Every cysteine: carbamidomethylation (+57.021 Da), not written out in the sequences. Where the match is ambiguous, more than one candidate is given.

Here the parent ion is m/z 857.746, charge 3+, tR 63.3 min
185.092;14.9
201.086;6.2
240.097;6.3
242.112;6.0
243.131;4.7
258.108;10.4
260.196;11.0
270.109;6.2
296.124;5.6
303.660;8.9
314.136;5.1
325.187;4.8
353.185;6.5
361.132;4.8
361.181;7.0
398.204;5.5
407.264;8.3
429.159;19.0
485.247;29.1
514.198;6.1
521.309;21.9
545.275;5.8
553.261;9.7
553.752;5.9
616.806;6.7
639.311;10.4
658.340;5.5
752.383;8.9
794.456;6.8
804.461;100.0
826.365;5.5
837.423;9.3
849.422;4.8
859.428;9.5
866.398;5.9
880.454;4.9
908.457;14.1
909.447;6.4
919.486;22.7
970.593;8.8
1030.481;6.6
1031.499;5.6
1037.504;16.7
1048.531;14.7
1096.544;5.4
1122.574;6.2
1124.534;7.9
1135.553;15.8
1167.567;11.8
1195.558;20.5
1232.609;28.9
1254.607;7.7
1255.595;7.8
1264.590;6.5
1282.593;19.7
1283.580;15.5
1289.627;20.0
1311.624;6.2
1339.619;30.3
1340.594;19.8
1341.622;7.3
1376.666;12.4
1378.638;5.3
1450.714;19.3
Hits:
1. AGEARPGPTAESASGPSEDPSVNFLK (0.99)
Modifications: none; Formula: C109H171N31O41; Monoisotopic mass: 2570.2249 Da; Share of listed intensity explained: 73%; Cleavages seen: 17 of 25; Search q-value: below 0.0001; From protein: Sequestosome-1 (SQSTM1, Q13501); Protein's organism: Homo sapiens; Neutral mass: 2570.216 Da; Residues the ladder does not order: A1-E3, A4-R5, P6-G7, P8-T9, P20-V22, L25-K26
Fragment assignments:
y2	260.196
y3	407.264
y4	521.309
y7	804.461
y8	919.486
y9	1048.531
y10	1135.553
y11	1232.609
y11++	616.806
y12	1289.627
y13	1376.666
b3	258.108
b5	485.247
b5++	243.131
b7	639.311
b9	837.423
b10	908.457
b11	1037.504
b12	1124.534
b13	1195.558
b14	1282.593
b15	1339.619
y9-NH3	1031.499
y18-H2O++	909.447
b3-H2O	240.097
b14-H2O	1264.590
a13	1167.567
a14	1254.607
a15	1311.624
internal-PS	185.092
internal-EA	201.086
internal-SGP	242.112
internal-PSE-H2O	296.124
internal-PSE	314.136
internal-PSVN	398.204
internal-PSED	429.159
internal-PGPTAE	553.261

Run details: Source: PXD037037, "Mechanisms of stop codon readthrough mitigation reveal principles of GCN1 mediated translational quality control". The study's record names Caenorhabditis elegans and Homo sapiens. Proteins were subjected to digestion with trypsin. These are HCD spectra acquired on Q Exactive HF.